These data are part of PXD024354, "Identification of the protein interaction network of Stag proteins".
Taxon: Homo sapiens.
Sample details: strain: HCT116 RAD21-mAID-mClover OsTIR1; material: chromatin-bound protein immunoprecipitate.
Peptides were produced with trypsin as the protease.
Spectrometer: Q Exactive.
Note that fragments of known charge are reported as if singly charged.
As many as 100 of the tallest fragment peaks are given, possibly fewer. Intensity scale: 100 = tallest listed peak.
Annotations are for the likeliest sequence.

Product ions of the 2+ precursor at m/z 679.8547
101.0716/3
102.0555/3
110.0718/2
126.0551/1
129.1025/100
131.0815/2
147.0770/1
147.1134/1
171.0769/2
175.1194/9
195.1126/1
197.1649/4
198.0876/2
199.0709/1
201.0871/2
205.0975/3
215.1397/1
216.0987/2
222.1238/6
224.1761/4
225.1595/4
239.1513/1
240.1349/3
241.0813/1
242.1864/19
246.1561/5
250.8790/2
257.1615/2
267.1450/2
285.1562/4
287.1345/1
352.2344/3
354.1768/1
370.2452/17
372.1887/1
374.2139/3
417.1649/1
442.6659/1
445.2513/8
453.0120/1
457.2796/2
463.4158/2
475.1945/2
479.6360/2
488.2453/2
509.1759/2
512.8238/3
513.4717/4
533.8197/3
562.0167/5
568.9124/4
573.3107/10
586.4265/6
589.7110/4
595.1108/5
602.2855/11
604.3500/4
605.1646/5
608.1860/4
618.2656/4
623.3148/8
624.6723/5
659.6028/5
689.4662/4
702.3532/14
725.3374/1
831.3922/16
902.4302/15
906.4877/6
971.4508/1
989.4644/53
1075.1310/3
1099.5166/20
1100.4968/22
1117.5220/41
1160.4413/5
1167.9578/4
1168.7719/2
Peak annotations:
  175.1194 y1 +R
  246.1561 y2 +A
  374.2139 y3 +Q
  445.2513 y4 +A
  573.3107 y5 +Q
  702.3532 y6 +E
  831.3922 y7 +E
  902.4302 y8 +A
  989.4644 y9 +S
  1117.5220 y10 +Q
  623.3148 y11++ +K
  242.1864 b2 +LK
  370.2452 b3 +Q
  457.2796 b4 +S
  971.4508 y9-H2O
  1099.5166 y10-H2O
  1100.4968 y10-NH3
  224.1761 b2-H2O
  225.1595 b2-NH3
  352.2344 b3-H2O
  198.0876 int. QS-H2O
  201.0871 int. AE
  216.0987 int. QS
  257.1615 int. KQ
  287.1345 int. QSA
  417.1649 int. SAEE
  101.0716 imm Q
  102.0555 imm E
Candidates, best first:
1. LKQSAEEQAQAR (0.99)
Modifications: none; Monoisotopic mass: 1357.6950 Da; Mass error: -0.1 ppm; Explained intensity: 54%; Bond coverage: 11 of 11; Observed mass: 1357.695 Da